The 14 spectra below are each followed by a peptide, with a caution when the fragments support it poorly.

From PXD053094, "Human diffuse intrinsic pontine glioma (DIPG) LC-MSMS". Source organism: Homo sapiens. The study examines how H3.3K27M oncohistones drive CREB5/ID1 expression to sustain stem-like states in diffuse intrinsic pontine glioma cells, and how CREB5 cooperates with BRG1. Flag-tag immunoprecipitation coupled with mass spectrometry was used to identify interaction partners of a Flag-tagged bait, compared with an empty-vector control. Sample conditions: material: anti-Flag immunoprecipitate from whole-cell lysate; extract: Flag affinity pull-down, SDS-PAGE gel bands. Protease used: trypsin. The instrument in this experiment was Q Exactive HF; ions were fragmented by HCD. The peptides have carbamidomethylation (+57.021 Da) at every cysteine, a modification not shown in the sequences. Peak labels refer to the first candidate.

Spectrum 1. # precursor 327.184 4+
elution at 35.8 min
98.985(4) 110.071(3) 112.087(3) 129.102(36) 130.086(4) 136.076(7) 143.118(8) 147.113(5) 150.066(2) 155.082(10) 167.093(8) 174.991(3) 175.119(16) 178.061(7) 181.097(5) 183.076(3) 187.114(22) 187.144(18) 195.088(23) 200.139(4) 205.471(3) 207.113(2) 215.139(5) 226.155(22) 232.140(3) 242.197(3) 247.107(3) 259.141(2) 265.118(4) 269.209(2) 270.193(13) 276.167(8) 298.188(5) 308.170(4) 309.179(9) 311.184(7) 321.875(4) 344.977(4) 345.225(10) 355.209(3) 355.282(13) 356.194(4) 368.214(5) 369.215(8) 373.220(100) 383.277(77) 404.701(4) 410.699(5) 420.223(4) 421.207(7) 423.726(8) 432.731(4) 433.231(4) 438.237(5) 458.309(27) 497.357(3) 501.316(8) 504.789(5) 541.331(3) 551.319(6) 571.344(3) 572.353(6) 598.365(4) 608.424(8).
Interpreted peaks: 110.071 (Imm-H) | 112.087 (Imm-R-17) | 175.119 (y1) | 368.214 (y6^2) | 423.726 (y7-18^2) | 432.731 (y7^2) | 433.231 (y7^2 iso1) | 501.316 (y4) | 598.365 (y5)
Ranking:
1. ERREHPNLVR - 0.65
2. something else - 0.35

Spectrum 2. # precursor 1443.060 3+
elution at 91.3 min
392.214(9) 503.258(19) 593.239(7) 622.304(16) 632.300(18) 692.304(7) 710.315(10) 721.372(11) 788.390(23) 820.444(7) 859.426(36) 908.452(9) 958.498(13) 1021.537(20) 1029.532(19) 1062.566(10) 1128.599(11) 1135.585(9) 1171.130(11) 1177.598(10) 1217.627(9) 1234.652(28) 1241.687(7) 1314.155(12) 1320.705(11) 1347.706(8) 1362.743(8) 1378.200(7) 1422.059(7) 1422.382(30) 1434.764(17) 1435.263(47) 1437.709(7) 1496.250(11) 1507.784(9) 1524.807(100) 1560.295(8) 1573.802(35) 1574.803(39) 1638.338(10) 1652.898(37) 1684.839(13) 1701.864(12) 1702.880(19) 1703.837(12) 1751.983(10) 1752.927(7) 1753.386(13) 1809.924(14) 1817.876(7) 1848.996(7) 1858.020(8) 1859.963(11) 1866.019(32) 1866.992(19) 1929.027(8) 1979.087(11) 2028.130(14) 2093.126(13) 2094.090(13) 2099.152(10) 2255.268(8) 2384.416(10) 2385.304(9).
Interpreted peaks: 392.214 (y4) | 593.239 (b6-18) | 622.304 (y6) | 692.304 (b7-18) | 710.315 (b7) | 721.372 (y7) | 820.444 (y8) | 1062.566 (y10) | 1177.598 (y11) | 1347.706 (y13) | 1573.802 (y15) | 1574.803 (y15 iso1) | 1684.839 (y16-17) | 1701.864 (y16) | 1702.880 (y16 iso1)
Ranking:
1. SFAM(+15.99)SAVITEGVKPTLSELEKFEDQPEGIDLEVVTESTGK - 0.90

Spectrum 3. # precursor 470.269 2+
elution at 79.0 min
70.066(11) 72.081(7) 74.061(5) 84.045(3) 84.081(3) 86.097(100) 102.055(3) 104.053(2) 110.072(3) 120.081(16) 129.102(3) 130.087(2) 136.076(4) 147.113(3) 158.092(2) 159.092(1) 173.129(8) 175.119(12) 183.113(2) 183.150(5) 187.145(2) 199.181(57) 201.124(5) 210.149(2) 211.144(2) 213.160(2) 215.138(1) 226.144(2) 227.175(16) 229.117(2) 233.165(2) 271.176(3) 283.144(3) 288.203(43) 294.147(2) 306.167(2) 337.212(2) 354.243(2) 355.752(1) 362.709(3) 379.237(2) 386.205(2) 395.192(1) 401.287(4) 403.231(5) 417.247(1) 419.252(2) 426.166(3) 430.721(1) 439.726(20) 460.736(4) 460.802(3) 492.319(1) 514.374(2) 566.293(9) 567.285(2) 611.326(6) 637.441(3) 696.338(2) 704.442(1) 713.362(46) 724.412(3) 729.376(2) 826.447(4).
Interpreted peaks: 86.097 (Imm-L/I) | 120.081 (Imm-F) | 136.076 (Imm-Y) | 158.092 (y1-17) | 175.119 (y1) | 199.181 (a2) | 201.124 (internal-DL-28) | 227.175 (b2) | 229.117 (internal-DL) | 271.176 (y2-17) | 288.203 (y2) | 386.205 (y3-17) | 403.231 (y3) | 426.166 (internal-FYD) | 566.293 (y4) | 696.338 (y5-17) | 713.362 (y5) | 826.447 (y6)
Ranking:
1. LIFYDLR - 0.95

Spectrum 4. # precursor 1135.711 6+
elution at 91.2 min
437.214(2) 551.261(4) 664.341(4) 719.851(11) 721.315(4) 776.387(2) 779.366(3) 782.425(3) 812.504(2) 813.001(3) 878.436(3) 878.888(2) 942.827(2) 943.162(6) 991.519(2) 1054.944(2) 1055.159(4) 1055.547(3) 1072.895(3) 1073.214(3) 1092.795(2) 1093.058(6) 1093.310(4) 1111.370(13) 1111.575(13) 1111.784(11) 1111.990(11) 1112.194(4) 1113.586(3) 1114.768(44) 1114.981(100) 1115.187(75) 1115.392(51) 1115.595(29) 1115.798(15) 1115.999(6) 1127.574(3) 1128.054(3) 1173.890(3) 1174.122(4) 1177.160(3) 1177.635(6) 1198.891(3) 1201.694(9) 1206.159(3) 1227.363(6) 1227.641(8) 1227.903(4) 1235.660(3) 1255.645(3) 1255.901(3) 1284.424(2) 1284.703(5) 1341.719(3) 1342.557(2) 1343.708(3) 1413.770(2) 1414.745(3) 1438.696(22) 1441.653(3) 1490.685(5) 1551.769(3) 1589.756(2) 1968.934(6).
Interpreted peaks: no assignments
Ranking: no reliable match

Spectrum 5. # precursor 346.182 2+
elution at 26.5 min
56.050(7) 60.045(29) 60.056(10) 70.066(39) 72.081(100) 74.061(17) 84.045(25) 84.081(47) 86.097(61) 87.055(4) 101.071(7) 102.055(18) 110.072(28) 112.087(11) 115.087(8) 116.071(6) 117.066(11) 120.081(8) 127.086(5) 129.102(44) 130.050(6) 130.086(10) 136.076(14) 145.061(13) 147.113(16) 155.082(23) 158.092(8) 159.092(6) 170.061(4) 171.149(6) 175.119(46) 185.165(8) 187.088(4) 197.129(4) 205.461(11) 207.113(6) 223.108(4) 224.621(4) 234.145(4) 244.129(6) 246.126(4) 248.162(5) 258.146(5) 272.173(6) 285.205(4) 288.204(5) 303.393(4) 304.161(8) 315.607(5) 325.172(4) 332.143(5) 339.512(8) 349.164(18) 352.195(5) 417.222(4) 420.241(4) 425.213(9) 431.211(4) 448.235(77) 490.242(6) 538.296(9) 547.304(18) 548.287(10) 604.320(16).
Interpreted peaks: 60.045 (a1) | 72.081 (Imm-V) | 74.061 (Imm-T) | 84.045 (Imm-E-18) | 84.081 (Imm-K-17) | 102.055 (Imm-E) | 117.066 (a2) | 129.102 (y1-18) | 130.086 (y1-17) | 145.061 (b2) | 147.113 (y1) | 224.621 (y4^2) | 244.129 (b3) | 258.146 (y2-18) | 431.211 (y4-17) | 448.235 (y4) | 547.304 (y5) | 604.320 (y6)
Ranking:
1. SGVTAEK - 0.30
2. something else - 0.70

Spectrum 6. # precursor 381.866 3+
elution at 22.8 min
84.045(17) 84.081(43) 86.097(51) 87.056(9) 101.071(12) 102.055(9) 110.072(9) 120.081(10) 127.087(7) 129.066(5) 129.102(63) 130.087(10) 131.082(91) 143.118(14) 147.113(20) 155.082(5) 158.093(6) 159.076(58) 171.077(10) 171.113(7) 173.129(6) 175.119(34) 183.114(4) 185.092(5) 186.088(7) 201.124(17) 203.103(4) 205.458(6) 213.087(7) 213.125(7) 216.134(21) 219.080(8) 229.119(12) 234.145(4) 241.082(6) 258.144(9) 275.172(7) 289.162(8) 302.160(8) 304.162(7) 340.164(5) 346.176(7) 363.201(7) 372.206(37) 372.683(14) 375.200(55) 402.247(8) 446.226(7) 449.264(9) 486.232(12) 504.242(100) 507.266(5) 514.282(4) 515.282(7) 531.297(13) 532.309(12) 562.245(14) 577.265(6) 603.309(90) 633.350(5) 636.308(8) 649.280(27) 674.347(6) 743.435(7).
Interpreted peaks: no assignments
Ranking: no reliable match

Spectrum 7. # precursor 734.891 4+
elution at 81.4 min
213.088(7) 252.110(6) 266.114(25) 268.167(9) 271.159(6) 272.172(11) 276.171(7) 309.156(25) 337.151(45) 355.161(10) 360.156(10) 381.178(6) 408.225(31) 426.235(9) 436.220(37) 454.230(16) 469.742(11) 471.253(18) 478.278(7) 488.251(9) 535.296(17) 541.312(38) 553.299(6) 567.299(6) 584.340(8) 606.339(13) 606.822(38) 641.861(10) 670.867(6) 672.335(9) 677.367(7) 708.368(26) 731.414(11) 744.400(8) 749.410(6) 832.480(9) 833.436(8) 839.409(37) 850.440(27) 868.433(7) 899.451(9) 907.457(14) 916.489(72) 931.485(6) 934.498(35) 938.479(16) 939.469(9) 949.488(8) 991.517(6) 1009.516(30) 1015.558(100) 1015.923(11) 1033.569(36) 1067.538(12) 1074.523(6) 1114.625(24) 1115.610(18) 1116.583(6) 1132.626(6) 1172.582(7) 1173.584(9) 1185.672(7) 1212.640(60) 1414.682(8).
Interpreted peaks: no assignments
Ranking: no reliable match

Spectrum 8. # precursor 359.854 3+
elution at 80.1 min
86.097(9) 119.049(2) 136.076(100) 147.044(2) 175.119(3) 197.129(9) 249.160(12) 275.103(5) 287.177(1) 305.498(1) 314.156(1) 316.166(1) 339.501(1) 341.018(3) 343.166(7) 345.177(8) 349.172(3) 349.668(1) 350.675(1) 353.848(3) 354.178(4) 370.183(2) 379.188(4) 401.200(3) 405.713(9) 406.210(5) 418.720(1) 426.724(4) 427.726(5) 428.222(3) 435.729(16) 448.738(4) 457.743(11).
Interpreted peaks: no assignments
Ranking: no peptide assigned

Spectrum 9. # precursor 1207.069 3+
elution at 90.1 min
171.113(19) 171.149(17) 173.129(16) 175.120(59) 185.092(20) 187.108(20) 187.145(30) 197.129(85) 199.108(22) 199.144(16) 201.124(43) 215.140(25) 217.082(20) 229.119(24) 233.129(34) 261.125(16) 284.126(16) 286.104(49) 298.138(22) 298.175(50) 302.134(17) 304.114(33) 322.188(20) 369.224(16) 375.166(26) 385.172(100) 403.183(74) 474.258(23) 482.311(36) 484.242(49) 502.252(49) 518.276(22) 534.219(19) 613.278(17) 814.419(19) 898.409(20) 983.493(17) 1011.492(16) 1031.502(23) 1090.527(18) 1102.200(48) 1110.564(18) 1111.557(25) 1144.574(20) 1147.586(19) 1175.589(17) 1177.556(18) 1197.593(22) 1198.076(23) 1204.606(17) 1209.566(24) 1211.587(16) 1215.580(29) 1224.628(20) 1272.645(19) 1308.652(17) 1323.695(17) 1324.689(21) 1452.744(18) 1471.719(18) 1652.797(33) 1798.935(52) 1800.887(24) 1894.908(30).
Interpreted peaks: no assignments
Ranking: none found

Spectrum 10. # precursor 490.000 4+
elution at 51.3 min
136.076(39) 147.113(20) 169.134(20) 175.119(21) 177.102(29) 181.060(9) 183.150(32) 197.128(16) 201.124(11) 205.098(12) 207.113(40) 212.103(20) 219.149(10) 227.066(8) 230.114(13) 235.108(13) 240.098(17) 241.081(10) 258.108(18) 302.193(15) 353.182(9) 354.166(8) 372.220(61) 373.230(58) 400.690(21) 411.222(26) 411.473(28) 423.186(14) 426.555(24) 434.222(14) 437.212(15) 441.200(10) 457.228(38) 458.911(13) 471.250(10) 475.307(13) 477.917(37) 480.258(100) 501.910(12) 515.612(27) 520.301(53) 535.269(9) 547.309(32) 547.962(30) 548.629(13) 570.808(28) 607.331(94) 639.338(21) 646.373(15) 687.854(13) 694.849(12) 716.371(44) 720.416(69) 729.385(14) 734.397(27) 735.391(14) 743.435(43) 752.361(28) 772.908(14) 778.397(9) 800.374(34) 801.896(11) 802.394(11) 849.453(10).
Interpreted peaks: no assignments
Ranking: unidentified

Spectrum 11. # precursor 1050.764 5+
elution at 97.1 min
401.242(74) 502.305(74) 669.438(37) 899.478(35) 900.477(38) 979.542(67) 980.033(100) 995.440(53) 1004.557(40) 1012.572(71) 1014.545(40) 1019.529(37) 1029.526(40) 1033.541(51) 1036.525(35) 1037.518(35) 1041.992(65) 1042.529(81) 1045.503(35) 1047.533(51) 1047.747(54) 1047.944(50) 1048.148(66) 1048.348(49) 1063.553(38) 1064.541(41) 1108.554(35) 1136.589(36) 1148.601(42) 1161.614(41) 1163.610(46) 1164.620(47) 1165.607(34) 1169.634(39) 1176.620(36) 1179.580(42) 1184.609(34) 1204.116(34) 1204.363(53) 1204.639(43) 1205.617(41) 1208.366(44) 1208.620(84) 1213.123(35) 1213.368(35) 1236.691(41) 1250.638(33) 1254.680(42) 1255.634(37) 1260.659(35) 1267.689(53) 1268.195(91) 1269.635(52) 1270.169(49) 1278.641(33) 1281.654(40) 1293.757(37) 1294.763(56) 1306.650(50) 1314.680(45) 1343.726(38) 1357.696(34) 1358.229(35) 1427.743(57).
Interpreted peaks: no assignments
Ranking: none found

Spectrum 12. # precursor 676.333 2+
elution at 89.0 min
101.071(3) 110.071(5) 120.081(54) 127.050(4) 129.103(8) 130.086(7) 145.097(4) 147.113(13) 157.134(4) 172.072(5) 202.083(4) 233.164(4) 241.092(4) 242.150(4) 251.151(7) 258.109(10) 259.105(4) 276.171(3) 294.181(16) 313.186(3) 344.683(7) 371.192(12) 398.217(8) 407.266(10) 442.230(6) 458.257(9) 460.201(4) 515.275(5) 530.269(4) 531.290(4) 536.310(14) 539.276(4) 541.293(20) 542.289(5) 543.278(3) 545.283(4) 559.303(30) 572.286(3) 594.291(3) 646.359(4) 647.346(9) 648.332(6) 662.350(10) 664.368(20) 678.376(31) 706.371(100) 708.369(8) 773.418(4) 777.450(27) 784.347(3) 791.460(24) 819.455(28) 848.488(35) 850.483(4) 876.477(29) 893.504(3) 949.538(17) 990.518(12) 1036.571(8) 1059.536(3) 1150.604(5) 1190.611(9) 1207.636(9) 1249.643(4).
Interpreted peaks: no assignments
Ranking: no reliable match

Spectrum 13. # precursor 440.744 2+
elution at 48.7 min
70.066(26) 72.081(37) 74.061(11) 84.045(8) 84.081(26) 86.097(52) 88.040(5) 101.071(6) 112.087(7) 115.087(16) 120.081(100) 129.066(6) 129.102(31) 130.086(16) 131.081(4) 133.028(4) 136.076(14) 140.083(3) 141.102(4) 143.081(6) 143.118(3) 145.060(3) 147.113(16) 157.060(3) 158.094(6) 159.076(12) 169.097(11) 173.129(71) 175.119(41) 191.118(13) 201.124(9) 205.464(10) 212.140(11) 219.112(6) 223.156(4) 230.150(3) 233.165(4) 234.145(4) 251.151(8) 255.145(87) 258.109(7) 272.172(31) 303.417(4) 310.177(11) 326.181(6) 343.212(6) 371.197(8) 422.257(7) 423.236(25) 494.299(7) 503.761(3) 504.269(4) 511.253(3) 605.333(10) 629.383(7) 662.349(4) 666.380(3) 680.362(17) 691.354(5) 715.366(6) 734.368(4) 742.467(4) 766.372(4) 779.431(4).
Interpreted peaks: no assignments
Ranking: not identified

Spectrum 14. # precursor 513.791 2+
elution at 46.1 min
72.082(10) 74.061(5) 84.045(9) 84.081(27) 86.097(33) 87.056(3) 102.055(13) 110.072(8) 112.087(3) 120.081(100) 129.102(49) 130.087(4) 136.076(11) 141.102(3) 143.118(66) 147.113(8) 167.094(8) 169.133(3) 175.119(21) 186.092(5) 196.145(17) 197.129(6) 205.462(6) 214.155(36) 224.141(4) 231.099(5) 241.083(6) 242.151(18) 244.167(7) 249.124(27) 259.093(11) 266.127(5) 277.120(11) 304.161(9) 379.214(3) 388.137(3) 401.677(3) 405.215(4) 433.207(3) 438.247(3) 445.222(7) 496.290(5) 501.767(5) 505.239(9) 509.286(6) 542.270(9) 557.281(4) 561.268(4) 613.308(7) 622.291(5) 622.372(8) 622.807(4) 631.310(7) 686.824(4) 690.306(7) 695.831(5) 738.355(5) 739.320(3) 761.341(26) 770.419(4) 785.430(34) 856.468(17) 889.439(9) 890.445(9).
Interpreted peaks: no assignments
Ranking: unidentified